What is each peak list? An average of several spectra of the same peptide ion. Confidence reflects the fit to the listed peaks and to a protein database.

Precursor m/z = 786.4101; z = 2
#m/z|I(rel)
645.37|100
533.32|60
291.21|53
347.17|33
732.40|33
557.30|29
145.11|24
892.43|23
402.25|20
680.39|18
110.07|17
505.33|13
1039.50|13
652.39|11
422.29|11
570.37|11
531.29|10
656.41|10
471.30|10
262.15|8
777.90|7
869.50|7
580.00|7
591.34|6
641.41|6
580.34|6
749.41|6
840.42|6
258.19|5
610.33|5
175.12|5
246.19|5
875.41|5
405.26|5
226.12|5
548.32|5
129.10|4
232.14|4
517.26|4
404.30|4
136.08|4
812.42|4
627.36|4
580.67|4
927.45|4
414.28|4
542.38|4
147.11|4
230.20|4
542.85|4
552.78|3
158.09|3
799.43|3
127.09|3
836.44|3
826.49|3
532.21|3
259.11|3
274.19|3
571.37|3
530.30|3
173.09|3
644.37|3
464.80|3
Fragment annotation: y1 291.21, y3 548.32, y4 645.37, y5 732.40, y6 892.43, y7 1039.50, b1 258.19, b2 405.26, b3 533.32, b4 680.39, b5 840.42, b6 927.45, y1-NH3 274.19, y2-H2O 402.25, y3-H2O 530.30, y3-NH3 531.29, y4-H2O 627.36, y6-NH3 875.41, a1 230.20, a3 505.33, a4 652.39, a5 812.42, precursor-NH3²⁺ 777.90, internal PQ 226.12, whole tag 145.11
Assignment: [+144.1021]-LFQFC[+57.0215]SPQEK[+144.1021] (confident)
Mods: an iTRAQ 4-plex tag on the N-terminus, carbamidomethylation on C5 and an iTRAQ 4-plex tag on K10
Chemical formula: C66[13C]6H110N16[15N]2O19S
Calculated monoisotopic mass: 1570.8057 Da
Bond coverage: 8 of 9
Order not fixed by the main ion series: Q8-E9

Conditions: The specimen is from Plasmodium falciparum. Method used for fragmentation: HCD.